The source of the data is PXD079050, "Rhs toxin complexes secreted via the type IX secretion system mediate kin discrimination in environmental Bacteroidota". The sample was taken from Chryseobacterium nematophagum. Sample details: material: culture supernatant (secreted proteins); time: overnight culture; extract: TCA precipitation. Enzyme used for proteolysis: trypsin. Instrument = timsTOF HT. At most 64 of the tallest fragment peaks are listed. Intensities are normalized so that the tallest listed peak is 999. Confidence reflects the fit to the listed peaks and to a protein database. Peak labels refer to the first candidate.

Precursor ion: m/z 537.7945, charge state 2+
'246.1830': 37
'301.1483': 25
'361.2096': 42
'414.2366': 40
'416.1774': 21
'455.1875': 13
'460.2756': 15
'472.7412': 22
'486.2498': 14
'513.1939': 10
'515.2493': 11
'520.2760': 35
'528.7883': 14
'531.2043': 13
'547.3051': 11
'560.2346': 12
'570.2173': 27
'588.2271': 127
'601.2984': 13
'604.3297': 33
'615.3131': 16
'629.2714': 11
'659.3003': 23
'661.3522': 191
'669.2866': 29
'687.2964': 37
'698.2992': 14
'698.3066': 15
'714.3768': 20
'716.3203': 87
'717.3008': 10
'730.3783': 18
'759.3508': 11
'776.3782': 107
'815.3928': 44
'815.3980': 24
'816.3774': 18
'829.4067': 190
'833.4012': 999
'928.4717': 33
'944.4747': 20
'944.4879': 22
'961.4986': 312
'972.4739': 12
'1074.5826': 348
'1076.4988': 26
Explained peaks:
246.1830: y2
301.1483: int. KGN[+0.9840]
361.2096: y3
414.2366: b4
460.2756: y4
472.7412: y10-NH3^2
528.7883: precursor-H2O^2
547.3051: y5
604.3297: y6
615.3131: b7
661.3522: y7
714.3768: b8
759.3508: y8-NH3
776.3782: y8
815.3928: y9-H2O
816.3774: y9-NH3
829.4067: b9
833.4012: y9
928.4717: b10
944.4747: y10-NH3
961.4986: y10
1074.5826: precursor
ID: LKGN[+0.9840]GGSVDVK
Confidence in the match: secure
Modifications: deamidation on N4
Calculated mass: 1073.5717 Da
Precursor mass error: +2.6 ppm
Explained intensity: 80%
From protein: PorT family protein (D1632_11095, A0A3M7LBI4)
Neutral mass: 1073.574 Da
Residues the ladder does not order: none